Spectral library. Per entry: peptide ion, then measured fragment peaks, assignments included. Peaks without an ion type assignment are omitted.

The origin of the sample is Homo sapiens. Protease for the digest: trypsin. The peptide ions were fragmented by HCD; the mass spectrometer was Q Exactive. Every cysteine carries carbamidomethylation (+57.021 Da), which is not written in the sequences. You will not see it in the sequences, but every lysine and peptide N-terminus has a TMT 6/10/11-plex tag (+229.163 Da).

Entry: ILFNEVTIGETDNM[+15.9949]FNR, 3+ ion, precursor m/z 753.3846
Masse 846.49 Int. 999 (b5), Masse 717.45 Int. 713 (b4),
Masse 456.34 Int. 598 (b2), Masse 1035.45 Int. 562 (y9-CH4SO),
Masse 633.31 Int. 505 (y5-CH4SO), Masse 603.41 Int. 480 (b3),
Masse 343.25 Int. 365 (b1), Masse 230.17 Int. 315 (whole tag),
Masse 818.50 Int. 250 (a5), Masse 1028.60 Int. 193 (b7-H2O),
Masse 945.56 Int. 190 (b6), Masse 849.39 Int. 186 (y7-CH4SO),
Masse 1148.53 Int. 174 (y10-CH4SO), Masse 1249.58 Int. 170 (y11-CH4SO),
Masse 1046.61 Int. 156 (b7), Masse 272.14 Int. 149 (y2-NH3),
Masse 175.12 Int. 146 (y1), Masse 315.26 Int. 137 (a1),
Masse 120.08 Int. 135 (immonium F), Masse 978.43 Int. 92 (y8-CH4SO),
Masse 748.34 Int. 89 (y6-CH4SO), Masse 436.23 Int. 85 (y3),
Masse 689.45 Int. 85 (a4), Masse 262.12 Int. 66 (internal FN),
Masse 244.10 Int. 55 (internal NE), Masse 575.41 Int. 51 (a3),
Masse 289.16 Int. 41 (y2), Masse 917.57 Int. 39 (a6),
Masse 829.46 Int. 34 (b5-NH3)
How sure: 0.99

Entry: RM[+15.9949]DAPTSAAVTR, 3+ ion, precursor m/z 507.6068
Masse 230.17 Int. 999 (whole tag), Masse 486.27 Int. 946 (precursor-CH4SO(3+)),
Masse 175.12 Int. 549 (y1), Masse 604.34 Int. 377 (y6),
Masse 802.44 Int. 312 (y8), Masse 873.48 Int. 303 (y9),
Masse 324.67 Int. 280 (b3(2+)), Masse 517.31 Int. 168 (y5),
Masse 705.39 Int. 156 (y7), Masse 158.09 Int. 152 (y1-NH3),
Masse 276.17 Int. 137 (y2), Masse 573.79 Int. 133 (b9(2+)),
Masse 259.14 Int. 132 (y2-NH3), Masse 446.27 Int. 127 (y4),
Masse 193.64 Int. 59 (b1(2+)), Masse 538.27 Int. 57 (b8(2+)),
Masse 375.24 Int. 55 (y3), Masse 631.31 Int. 53 (b3-NH3)
How sure: 0.99

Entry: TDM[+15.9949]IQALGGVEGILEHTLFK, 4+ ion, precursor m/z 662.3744
Masse 523.34 Int. 999 (y2), Masse 737.48 Int. 986 (y4),
Masse 636.43 Int. 892 (y3), Masse 376.28 Int. 699 (y1),
Masse 446.25 Int. 607 (b2), Masse 874.53 Int. 549 (y5),
Masse 230.17 Int. 397 (whole tag), Masse 770.42 Int. 388 (b5-CH4SO),
Masse 642.37 Int. 340 (b4-CH4SO), Masse 841.46 Int. 321 (b6-CH4SO),
Masse 428.77 Int. 307 (y5-H2O(2+)), Masse 1003.58 Int. 297 (y6),
Masse 1116.66 Int. 284 (y7), Masse 856.52 Int. 143 (y5-H2O),
Masse 985.57 Int. 139 (y6-H2O), Masse 815.47 Int. 136 (y13(2+) 13C),
Masse 643.89 Int. 125 (y9(2+)), Masse 814.96 Int. 122 (y13(2+)),
Masse 437.77 Int. 120 (y5(2+)), Masse 300.16 Int. 117 (internal EGI),
Masse 380.19 Int. 112 (internal LEH), Masse 228.13 Int. 110 (internal LGG),
Masse 343.16 Int. 110 (internal GGVE), Masse 214.12 Int. 104 (internal GGV),
Masse 719.47 Int. 97 (y4-H2O), Masse 699.40 Int. 88 (y10-H2O(2+)),
Masse 1068.59 Int. 87 (b9-CH4SO), Masse 286.14 Int. 87 (internal GVE),
Masse 708.41 Int. 83 (y10(2+))
How sure: 0.90